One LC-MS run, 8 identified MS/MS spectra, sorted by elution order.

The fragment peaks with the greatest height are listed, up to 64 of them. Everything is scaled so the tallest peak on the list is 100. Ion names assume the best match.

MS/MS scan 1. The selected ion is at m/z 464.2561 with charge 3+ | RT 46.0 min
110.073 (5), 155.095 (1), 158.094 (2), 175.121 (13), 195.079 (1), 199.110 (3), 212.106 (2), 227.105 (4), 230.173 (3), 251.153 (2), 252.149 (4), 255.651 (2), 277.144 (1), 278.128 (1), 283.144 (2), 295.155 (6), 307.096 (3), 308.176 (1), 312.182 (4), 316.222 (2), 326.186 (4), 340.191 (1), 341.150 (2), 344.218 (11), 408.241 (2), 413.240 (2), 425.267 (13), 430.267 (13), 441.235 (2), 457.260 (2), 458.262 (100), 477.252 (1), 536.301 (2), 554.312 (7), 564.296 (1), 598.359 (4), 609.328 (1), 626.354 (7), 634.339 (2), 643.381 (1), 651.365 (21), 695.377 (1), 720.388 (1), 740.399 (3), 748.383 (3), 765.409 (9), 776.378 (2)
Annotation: 175.121 is y1 +R; 312.182 is y2 +H; 425.267 is y3 +I; 554.312 is y4 +E; 651.365 is y5 +P; 326.186 is y5(2+); 765.409 is y6 +N; 344.218 is b1 +[TMT6plex]-N; 458.262 is b2 +N; 626.354 is b4 +PA; 740.399 is b5 +N; 158.094 is y1-17; 295.155 is y2-17; 408.241 is y3-17; 536.301 is y4-18; 634.339 is y5-17; 748.383 is y6-17; 441.235 is b2-17; 609.328 is b4-17; 316.222 is a1; 430.267 is a2; 598.359 is a4; 199.110 is internal PE-28; 212.106 is internal NP; 227.105 is internal PE; 251.153 is internal IH; 283.144 is internal NPA; 340.191 is internal PEI; 341.150 is internal NPE; 477.252 is internal PEIH; 110.073 is immonium H; 230.173 is tag ion
Possible peptides:
1. [TMT6plex]-NNPANPEIHR (prob. 0.99)
Mods: a TMT 6/10/11-plex tag on the N-terminus | Precursor error: +10.7 ppm | Matched intensity: 91% | Species: Desulfitobacterium hafniense | Order taken from the database: P3-A4

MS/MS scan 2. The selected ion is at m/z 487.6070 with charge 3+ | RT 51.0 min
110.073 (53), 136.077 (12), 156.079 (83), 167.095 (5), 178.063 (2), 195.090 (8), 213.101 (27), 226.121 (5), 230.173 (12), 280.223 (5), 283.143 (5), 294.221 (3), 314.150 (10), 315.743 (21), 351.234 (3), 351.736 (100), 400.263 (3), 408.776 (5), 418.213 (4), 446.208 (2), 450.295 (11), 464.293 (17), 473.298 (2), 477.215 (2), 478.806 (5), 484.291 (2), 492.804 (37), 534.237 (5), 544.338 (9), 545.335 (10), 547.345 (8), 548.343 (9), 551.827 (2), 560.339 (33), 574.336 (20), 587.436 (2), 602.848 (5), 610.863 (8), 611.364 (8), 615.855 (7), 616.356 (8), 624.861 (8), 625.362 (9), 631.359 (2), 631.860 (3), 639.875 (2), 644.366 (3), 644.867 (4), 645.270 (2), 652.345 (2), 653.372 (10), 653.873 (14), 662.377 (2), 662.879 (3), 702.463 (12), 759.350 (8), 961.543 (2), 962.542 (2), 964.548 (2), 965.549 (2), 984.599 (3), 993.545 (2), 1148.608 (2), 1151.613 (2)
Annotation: 156.079 is y1 +H; 213.101 is y2 +G; 314.150 is y3 +T; 477.215 is y4 +Y; 534.237 is y5 +G; 759.350 is y7 +PQ; 587.436 is b1 +[TMT6plex]-K[TMT6plex]; 294.221 is b1(2+); 702.463 is b2 +D; 351.736 is b2(2+); 400.263 is b3(2+) +P; 464.293 is b4(2+) +Q; 984.599 is b5 +G; 492.804 is b5(2+); 574.336 is b6(2+) +Y; 624.861 is b7(2+) +T; 653.372 is b8(2+) +G; 195.090 is y2-18; 645.270 is y6-17; 484.291 is b5-17(2+); 615.855 is b7-18(2+); 644.366 is b8-18(2+); 226.121 is internal PQ; 283.143 is internal PQG; 446.208 is internal PQGY; 110.073 is immonium H; 136.077 is immonium Y; 230.173 is tag ion; 616.356 is b7-18(2+) M+1; 625.362 is b7(2+) M+1; 644.867 is b8-18(2+) M+1; 653.873 is b8(2+) M+1
Possible peptides:
1. [TMT6plex]-K[TMT6plex]DPQGYTGH (prob. 0.99)
Mods: a TMT 6/10/11-plex tag on the N-terminus and a TMT 6/10/11-plex tag on K1 | Precursor error: +11.4 ppm | Matched intensity: 73% | Species: Desulfitobacterium hafniense | Order taken from the database: none

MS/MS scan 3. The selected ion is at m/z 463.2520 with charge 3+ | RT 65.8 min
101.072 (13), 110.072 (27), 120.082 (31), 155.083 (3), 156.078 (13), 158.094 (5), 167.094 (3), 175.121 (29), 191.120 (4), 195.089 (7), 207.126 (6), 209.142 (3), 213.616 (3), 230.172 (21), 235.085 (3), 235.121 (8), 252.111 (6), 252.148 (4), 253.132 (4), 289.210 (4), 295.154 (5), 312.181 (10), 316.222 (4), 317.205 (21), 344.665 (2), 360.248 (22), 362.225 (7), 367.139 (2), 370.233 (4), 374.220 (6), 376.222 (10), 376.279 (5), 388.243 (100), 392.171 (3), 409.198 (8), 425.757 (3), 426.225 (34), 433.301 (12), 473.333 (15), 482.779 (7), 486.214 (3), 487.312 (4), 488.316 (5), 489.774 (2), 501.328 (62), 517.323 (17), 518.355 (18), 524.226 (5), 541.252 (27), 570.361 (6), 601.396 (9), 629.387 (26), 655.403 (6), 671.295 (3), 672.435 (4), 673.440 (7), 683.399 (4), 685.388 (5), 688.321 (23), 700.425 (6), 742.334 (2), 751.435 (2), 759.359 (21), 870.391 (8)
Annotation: 175.121 is y1 +R; 312.181 is y2 +H; 426.225 is y3 +N; 213.616 is y3(2+); 541.252 is y4 +D; 688.321 is y5 +F; 344.665 is y5(2+); 759.359 is y6 +A; 317.205 is b1 +[TMT6plex]-S; 388.243 is b2 +A; 501.328 is b3 +L; 629.387 is b4 +Q; 700.425 is b5 +A; 158.094 is y1-17; 295.154 is y2-17; 409.198 is y3-17; 524.226 is y4-17; 671.295 is y5-17; 742.334 is y6-17; 870.391 is y7-17; 370.233 is b2-18; 683.399 is b5-17; 289.210 is a1; 360.248 is a2; 473.333 is a3; 601.396 is a4; 672.435 is a5; 252.111 is internal NH; 367.139 is internal DNH; 101.072 is immonium Q; 110.072 is immonium H; 120.082 is immonium F; 230.172 is tag ion
Possible peptides:
1. [TMT6plex]-SALQAFDNHR (prob. 0.99)
Mods: a TMT 6/10/11-plex tag on the N-terminus | Precursor error: +9.7 ppm | Matched intensity: 75% | Species: Desulfitobacterium hafniense | Order taken from the database: none

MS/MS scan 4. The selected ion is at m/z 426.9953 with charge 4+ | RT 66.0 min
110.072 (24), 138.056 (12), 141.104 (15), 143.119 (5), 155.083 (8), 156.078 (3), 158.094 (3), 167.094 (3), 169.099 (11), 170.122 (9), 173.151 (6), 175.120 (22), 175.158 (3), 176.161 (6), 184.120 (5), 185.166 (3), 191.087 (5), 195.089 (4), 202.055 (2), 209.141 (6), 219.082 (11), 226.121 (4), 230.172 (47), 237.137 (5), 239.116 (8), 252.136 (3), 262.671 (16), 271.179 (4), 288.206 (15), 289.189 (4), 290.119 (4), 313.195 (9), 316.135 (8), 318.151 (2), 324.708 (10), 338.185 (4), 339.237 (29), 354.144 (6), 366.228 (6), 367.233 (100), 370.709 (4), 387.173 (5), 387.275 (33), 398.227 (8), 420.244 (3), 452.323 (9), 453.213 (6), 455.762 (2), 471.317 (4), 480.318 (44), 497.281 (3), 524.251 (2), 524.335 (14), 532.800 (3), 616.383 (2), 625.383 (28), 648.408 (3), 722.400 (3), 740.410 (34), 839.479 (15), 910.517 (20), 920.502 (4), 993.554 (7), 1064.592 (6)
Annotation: 175.120 is y1 +R; 288.206 is y2 +L; 387.275 is y3 +V; 524.335 is y4 +H; 262.671 is y4(2+); 625.383 is y5 +T; 313.195 is y5(2+); 740.410 is y6 +D; 370.709 is y6(2+); 839.479 is y7 +V; 420.244 is y7(2+); 910.517 is y8 +A; 455.762 is y8(2+); 367.233 is b1 +[TMT6plex]-H; 184.120 is b1(2+); 480.318 is b2 +I; 289.189 is b3(2+) +P; 648.408 is b4 +A; 324.708 is b4(2+); 398.227 is b5(2+) +M[Oxidation]; 158.094 is y1-17; 271.179 is y2-17; 722.400 is y6-18; 993.554 is y9-64; 1064.592 is y10-64; 339.237 is a1; 452.323 is a2; 141.104 is internal PA-28; 169.099 is internal PA; 191.087 is internal AM[Oxidation]-28; 209.141 is internal HV-28; 219.082 is internal AM[Oxidation]; 237.137 is internal HV; 239.116 is internal TH; 290.119 is internal AM[Oxidation]A; 316.135 is internal PAM[Oxidation]; 318.151 is internal M[Oxidation]AV; 338.185 is internal THV; 354.144 is internal DTH; 387.173 is internal PAM[Oxidation]A; 453.213 is internal VDTH; 110.072 is immonium H; 230.172 is tag ion
Possible peptides:
1. [TMT6plex]-HIPAM[Oxidation]AVDTHVLR (prob. 0.99)
Mods: a TMT 6/10/11-plex tag on the N-terminus and oxidation on M5 | Precursor error: +10.4 ppm | Matched intensity: 86% | Species: Desulfitobacterium hafniense | Order taken from the database: none

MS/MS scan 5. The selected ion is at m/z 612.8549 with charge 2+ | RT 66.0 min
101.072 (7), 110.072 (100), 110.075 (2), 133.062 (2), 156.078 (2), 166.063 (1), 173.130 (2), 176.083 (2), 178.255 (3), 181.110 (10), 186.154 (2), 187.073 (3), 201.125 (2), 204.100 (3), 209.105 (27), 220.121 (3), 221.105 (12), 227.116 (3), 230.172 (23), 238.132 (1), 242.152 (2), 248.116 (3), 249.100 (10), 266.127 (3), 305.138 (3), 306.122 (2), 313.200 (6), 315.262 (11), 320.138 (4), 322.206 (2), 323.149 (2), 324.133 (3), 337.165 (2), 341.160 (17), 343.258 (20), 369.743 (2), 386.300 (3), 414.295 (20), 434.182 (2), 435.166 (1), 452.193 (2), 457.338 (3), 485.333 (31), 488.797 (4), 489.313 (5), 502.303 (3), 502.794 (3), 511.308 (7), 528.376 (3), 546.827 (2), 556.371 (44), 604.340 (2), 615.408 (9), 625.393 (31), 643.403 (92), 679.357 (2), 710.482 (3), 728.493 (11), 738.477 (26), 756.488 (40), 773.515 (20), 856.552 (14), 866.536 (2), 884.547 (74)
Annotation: 133.062 is y1 +N; 204.100 is y2 +A; 341.160 is y3 +H; 343.258 is b1 +[TMT6plex]-I; 414.295 is b2 +A; 485.333 is b3 +A; 556.371 is b4 +A; 643.403 is b5 +S; 756.488 is b6 +L; 884.547 is b7 +Q; 511.308 is b8(2+) +H; 546.827 is b9(2+) +A; 187.073 is y2-17; 323.149 is y3-18; 324.133 is y3-17; 452.193 is y4-17; 625.393 is b5-18; 738.477 is b6-18; 866.536 is b7-18; 502.303 is b8-18(2+); 502.794 is b8-17(2+); 315.262 is a1; 386.300 is a2; 457.338 is a3; 528.376 is a4; 615.408 is a5; 728.493 is a6; 856.552 is a7; 604.340 is precursor-17(2+); 173.130 is internal SL-28; 181.110 is internal HA-28; 201.125 is internal SL; 209.105 is internal HA; 238.132 is internal QH-28; 242.152 is internal LQ; 266.127 is internal QH; 337.165 is internal QHA; 101.072 is immonium Q; 110.072 is immonium H; 230.172 is tag ion
Possible peptides:
1. [TMT6plex]-IAAASLQHAN (prob. 0.99)
Mods: a TMT 6/10/11-plex tag on the N-terminus | Precursor error: +10.4 ppm | Matched intensity: 87% | Species: Desulfitobacterium hafniense | Order taken from the database: none

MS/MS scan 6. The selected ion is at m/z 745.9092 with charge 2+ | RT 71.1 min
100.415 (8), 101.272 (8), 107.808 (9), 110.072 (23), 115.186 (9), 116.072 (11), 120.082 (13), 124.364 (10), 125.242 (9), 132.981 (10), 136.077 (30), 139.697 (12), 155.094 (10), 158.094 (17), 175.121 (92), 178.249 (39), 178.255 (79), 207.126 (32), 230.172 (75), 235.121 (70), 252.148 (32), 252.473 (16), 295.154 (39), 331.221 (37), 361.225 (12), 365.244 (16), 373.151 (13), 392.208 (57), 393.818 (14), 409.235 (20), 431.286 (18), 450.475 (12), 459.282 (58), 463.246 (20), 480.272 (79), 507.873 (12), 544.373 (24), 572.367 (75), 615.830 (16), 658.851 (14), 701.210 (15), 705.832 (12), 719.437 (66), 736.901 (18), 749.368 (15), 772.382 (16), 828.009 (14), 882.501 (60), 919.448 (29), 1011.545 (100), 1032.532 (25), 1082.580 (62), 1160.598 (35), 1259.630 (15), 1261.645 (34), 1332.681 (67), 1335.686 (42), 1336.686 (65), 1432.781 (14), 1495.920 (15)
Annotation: 175.121 is y1 +R; 409.235 is y3 +PH; 480.272 is y4 +A; 772.382 is y6 +YE; 919.448 is y7 +F; 1032.532 is y8 +I; 1160.598 is y9 +Q; 331.221 is b1 +[TMT6plex]-T; 459.282 is b2 +Q; 572.367 is b3 +I; 719.437 is b4 +F; 882.501 is b5 +Y; 1011.545 is b6 +E; 1082.580 is b7 +A; 658.851 is b9(2+) +PH; 158.094 is y1-17; 295.154 is y2-17; 392.208 is y3-17; 463.246 is y4-17; 431.286 is a2; 544.373 is a3; 736.901 is precursor-18(2+); 207.126 is internal PH-28; 235.121 is internal PH; 110.072 is immonium H; 120.082 is immonium F; 136.077 is immonium Y; 230.172 is tag ion
Possible peptides:
1. [TMT6plex]-TQIFYEAPHR (prob. 0.99)
Mods: a TMT 6/10/11-plex tag on the N-terminus | Precursor error: +10.6 ppm | Matched intensity: 64% | Species: Desulfitobacterium hafniense | Order taken from the database: P8-H9

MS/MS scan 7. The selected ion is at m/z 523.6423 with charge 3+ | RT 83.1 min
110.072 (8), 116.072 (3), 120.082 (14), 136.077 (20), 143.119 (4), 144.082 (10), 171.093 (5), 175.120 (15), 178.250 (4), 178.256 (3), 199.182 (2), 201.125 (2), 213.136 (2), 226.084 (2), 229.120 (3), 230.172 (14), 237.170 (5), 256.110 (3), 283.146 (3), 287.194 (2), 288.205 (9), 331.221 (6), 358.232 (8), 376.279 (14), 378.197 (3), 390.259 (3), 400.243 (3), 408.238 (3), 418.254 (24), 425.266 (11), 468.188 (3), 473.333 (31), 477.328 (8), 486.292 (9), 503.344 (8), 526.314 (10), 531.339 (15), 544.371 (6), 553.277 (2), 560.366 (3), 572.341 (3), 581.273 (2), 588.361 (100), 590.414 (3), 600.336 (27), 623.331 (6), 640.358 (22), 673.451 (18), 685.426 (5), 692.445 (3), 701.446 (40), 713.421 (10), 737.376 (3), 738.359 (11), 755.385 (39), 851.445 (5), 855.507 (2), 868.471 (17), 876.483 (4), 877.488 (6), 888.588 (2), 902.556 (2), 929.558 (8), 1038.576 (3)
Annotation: 175.120 is y1 +R; 288.205 is y2 +L; 425.266 is y3 +H; 213.136 is y3(2+); 526.314 is y4 +T; 640.358 is y5 +N; 755.385 is y6 +D; 378.197 is y6(2+); 868.471 is y7 +L; 1038.576 is y9 +GL; 331.221 is b1 +[TMT6plex]-T; 418.254 is b2 +S; 531.339 is b3 +L; 588.361 is b4 +G; 701.446 is b5 +L; 929.558 is b7 +LD; 408.238 is y3-17; 623.331 is y5-17; 737.376 is y6-18; 738.359 is y6-17; 851.445 is y7-17; 400.243 is b2-18; 390.259 is a2; 503.344 is a3; 560.366 is a4; 673.451 is a5; 201.125 is internal SL; 229.120 is internal LD; 468.188 is internal DNTH; 110.072 is immonium H; 230.172 is tag ion
Possible peptides:
1. [TMT6plex]-TSLGLLDNTHLR (prob. 0.99)
Mods: a TMT 6/10/11-plex tag on the N-terminus | Precursor error: +10.6 ppm | Matched intensity: 65% | Species: Desulfitobacterium hafniense | Order taken from the database: none

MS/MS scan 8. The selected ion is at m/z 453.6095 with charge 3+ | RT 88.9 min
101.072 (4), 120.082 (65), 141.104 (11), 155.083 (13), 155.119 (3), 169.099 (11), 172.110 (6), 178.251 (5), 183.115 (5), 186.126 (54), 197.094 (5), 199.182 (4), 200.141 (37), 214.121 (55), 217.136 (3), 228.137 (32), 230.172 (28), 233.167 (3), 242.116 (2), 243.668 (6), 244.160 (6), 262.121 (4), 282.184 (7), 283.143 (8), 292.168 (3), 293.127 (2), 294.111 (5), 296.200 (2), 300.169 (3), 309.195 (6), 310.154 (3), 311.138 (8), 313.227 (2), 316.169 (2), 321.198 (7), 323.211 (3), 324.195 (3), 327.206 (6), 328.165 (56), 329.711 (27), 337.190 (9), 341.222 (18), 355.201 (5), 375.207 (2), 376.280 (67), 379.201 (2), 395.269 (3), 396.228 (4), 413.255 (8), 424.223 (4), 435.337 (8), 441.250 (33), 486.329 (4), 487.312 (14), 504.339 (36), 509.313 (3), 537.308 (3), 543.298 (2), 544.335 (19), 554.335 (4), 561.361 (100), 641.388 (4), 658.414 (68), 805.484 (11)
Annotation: 376.280 is y1 +K[TMT6plex]; 504.339 is y2 +Q; 561.361 is y3 +G; 658.414 is y4 +P; 329.711 is y4(2+); 805.484 is y5 +F; 214.121 is b2 +NV; 328.165 is b3 +N; 441.250 is b4 +L; 554.335 is b5 +I; 486.329 is y2-18; 487.312 is y2-17; 244.160 is y2-17(2+); 544.335 is y3-17; 641.388 is y4-17; 321.198 is y4-17(2+); 197.094 is b2-17; 310.154 is b3-18; 311.138 is b3-17; 424.223 is b4-17; 537.308 is b5-17; 186.126 is a2; 300.169 is a3; 413.255 is a4; 155.083 is internal PG; 200.141 is internal NL-28; 228.137 is internal NL; 283.143 is internal PGQ; 327.206 is internal VNL; 341.222 is internal NLI; 101.072 is immonium Q; 120.082 is immonium F; 230.172 is tag ion
Possible peptides:
1. NVNLIFPGQK[TMT6plex] (prob. 0.99)
Mods: a TMT 6/10/11-plex tag on K10 | Precursor error: +10.7 ppm | Matched intensity: 85% | Species: Desulfitobacterium hafniense | Order taken from the database: N1-V2

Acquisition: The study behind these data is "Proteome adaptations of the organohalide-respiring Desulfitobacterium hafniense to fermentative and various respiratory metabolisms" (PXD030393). Organism: Desulfitobacterium hafniense DCB-2. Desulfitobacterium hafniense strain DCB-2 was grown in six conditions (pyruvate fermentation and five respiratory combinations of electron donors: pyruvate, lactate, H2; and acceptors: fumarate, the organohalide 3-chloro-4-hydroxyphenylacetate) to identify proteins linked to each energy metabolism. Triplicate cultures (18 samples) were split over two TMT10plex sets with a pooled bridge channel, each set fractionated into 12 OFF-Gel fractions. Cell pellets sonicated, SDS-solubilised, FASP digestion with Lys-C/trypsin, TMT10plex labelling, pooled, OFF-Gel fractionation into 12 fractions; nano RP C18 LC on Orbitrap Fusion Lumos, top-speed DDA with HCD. Recorded for this sample: strain: DCB-2; material: cells; extract: OFF-Gel peptide fraction; fraction: 10. Enzymatic digestion was performed using trypsin. Note that the data were acquired on Orbitrap Fusion Lumos with HCD fragmentation.